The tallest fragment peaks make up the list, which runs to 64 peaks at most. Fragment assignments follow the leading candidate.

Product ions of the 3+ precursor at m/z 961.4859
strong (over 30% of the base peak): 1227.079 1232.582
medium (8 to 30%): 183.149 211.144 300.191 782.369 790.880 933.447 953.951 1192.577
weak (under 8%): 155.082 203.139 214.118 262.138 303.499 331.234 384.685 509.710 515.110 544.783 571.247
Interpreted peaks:
ion	m/z
y2 +IA	203.139
y3 +P	300.191
b2 +GP	155.082
b9	933.447
b12 +LAD	1232.582
b15^2 +PNH	790.880
b15-NH3^2	782.369
b24-NH3^2	1227.079
int(PL-CO)	183.149
int(PL)	211.144
int(VN)	214.118
Possible peptides:
1. GPLDNLADHLADPNHVNFATNGVSIPIA [60%]
Neutral mass: 2881.436 Da

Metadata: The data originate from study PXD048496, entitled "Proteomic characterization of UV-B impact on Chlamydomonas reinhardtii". Sample origin: Chlamydomonas reinhardtii. Sample conditions: material: cells, membrane-enriched pellet; treatment: UV-B; time: 16 h; medium: High Salt Medium. The proteins had been digested by trypsin. Measurements were performed with Q Exactive HF as the instrument.